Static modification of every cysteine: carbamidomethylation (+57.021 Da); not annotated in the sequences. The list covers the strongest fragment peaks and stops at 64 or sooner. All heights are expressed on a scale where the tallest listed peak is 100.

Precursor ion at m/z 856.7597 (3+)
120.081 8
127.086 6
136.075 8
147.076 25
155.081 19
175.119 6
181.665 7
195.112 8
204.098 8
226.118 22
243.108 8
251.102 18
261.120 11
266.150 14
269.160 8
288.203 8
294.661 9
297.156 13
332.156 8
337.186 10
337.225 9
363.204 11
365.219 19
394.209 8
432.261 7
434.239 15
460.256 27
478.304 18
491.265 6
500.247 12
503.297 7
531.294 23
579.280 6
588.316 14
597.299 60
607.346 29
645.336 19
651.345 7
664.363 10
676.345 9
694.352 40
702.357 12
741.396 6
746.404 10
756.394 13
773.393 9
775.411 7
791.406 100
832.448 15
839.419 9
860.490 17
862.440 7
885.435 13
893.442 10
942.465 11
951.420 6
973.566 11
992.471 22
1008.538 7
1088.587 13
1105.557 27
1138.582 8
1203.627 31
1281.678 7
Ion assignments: {"y2+ +GA": 147.08, "y3+ +G": 204.10, "y4+ +G": 261.12, "y5+ +A": 332.16, "y7+ +PA": 500.25, "y8+ +P": 597.30, "y9+ +P": 694.35, "y10+ +P": 791.41, "y11+ +A": 862.44, "b7+": 756.39, "b8+ +E": 885.44, "b9+ +G": 942.47, "b11+ +PV": 1138.58, "y4-H2O+": 243.11, "a2+": 251.10, "int. PGA": 226.12, "int. APP": 266.15, "int. PGAA": 297.16, "int. AAPP": 337.19, "int. APPP": 363.20, "int. PGPI": 365.22, "int. PGAAP": 394.21, "int. PPPAA": 434.24, "int. PPPPA": 460.26, "int. PGPIL": 478.30, "int. PGAAPP": 491.27, "int. PPPPAA": 531.29, "int. PGPILE": 607.35, "Y immonium": 136.08}
Peptide call: DYPGPILEGPVLDDPGAAPPPPAAGGGA (prob. 90%)
Theoretical neutral mass: 2567.2544 Da
Precursor error: +1.1 ppm
Intensity explained: 60%
Bonds covered: 13 of 27
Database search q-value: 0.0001
Organism: Mycobacterium tuberculosis
Measured neutral mass: 2567.257 Da
Order taken from the database: D1-L7, P10-V11, L12-A17, P22-A23, G27-A28

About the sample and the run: The sample originates from Mycobacterium tuberculosis H37Rv. Digestion was done with trypsin. Instrument of acquisition: Orbitrap Eclipse.